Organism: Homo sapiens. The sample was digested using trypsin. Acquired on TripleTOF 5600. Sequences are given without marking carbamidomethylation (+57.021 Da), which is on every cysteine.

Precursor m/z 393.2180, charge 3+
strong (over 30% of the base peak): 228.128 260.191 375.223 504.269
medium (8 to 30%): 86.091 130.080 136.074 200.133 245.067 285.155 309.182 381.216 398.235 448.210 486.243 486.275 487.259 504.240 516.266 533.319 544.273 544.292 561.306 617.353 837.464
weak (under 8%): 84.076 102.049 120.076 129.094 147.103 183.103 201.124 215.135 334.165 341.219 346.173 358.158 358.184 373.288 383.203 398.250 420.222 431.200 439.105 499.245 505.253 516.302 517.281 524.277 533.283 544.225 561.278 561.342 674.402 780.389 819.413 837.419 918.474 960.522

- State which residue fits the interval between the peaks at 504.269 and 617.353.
  The residue mass of leucine or isoleucine (L/I) is 113.084, which matches the gap of 113.084.

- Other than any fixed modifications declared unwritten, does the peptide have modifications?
  None to report.

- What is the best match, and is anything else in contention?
  LNIGYIEDLK 0.85

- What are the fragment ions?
  136.07 = immonium Y, 285.16 = int(NIG), 309.18 = y5++, 341.22 = b3, 375.22 = y3, 381.22 = b4-NH3, 398.24 = b4, 504.27 = y4, 524.28 = y9-NH3++, 544.27 = b5-NH3, 561.31 = b5, 617.35 = y5, 819.41 = y7-H2O, 837.42 = y7, 918.47 = b8